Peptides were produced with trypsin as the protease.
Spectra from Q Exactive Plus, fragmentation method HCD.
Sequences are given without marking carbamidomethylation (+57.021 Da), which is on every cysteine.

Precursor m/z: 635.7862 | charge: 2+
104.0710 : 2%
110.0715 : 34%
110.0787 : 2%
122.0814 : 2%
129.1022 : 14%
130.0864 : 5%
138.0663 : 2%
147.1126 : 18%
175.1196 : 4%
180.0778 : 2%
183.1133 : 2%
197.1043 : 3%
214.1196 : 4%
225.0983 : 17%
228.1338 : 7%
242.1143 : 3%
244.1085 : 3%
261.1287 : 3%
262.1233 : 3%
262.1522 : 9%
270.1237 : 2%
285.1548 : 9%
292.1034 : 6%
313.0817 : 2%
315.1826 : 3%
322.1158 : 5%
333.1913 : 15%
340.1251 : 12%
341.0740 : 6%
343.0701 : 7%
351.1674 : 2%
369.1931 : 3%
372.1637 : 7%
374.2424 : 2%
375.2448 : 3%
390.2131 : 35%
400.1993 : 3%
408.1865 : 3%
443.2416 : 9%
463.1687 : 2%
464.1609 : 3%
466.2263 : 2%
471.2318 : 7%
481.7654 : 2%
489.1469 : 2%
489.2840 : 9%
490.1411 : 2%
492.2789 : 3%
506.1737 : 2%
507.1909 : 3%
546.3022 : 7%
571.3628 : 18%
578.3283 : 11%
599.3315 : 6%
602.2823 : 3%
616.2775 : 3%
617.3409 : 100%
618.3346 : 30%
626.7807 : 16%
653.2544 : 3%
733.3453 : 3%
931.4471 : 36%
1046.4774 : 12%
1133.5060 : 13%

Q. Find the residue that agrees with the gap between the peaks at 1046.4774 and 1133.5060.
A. Delta = 87.0286; match: serine (S) (residue mass 87.0320).

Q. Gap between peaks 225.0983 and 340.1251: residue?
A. The step is 115.0268; aspartate (D) has residue mass 115.0269 and matches it.

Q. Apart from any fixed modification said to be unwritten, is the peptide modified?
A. None.

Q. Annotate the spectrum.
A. 110.0715: imm(H), 175.1196: y1, 197.1043: a2, 225.0983: b2, 228.1338: internal GAV, 262.1522: y2, 322.1158: b3-H2O, 340.1251: b3, 466.2263: y9^2, 626.7807: precursor-H2O^2, 653.2544: b6, 733.3453: y7, 931.4471: y9, 1046.4774: y10, 1133.5060: y11

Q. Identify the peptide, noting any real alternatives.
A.
#1 HSDPTDGAVESR | high, 99%

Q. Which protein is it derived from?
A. Tudor domain-containing protein (Mp_3g13850, A0AAF6B0I9), residues 1175 to 1186; number of other genes with the same peptide: 1.

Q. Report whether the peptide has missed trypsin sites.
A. Missed sites: 0.